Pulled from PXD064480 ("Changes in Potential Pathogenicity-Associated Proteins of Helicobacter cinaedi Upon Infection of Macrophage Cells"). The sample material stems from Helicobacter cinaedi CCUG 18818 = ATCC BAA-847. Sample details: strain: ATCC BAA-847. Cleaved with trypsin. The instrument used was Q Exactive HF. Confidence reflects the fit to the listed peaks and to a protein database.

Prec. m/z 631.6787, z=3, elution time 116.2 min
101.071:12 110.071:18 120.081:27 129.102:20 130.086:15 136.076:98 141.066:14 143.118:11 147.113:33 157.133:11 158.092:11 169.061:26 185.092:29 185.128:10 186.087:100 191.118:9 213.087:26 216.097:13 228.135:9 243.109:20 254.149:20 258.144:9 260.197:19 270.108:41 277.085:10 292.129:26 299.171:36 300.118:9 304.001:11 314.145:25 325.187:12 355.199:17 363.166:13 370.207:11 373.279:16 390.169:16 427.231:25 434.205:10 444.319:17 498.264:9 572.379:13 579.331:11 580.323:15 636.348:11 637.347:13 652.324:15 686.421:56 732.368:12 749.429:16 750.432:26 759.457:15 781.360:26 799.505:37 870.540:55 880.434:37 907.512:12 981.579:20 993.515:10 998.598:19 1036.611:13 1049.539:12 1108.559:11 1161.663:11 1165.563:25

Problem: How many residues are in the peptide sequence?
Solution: A total of 18 residues.

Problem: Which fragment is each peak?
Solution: 147.113 y1 +K; 260.197 y2 +L; 373.279 y3 +L; 444.319 y4 +A; 572.379 y5 +Q; 686.421 y6 +N; 799.505 y7 +I; 870.540 y8 +A; 998.598 y9 +Q; 1161.663 y10 +Y; 186.087 b2 +AN; 299.171 b3 +I; 370.207 b4 +A; 732.368 b8; 129.102 y1-H2O; 130.086 y1-NH3; 981.579 y9-NH3; 169.061 b2-NH3; 158.092 a2; 157.133 int. IA-CO; 185.128 int. IA; 216.097 int. SGA; 228.135 int. NI; 243.109 int. NQ; 292.129 int. YQ; 314.145 int. NQA; 363.166 int. AYQ; 427.231 int. QAIN; 434.205 int. AYQA; 101.071 imm. Q; 120.081 imm. F; 136.076 imm. Y

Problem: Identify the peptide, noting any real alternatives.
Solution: ANIAFSGAYQAINQALLK (0.99)

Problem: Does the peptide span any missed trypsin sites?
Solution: No missed cleavages.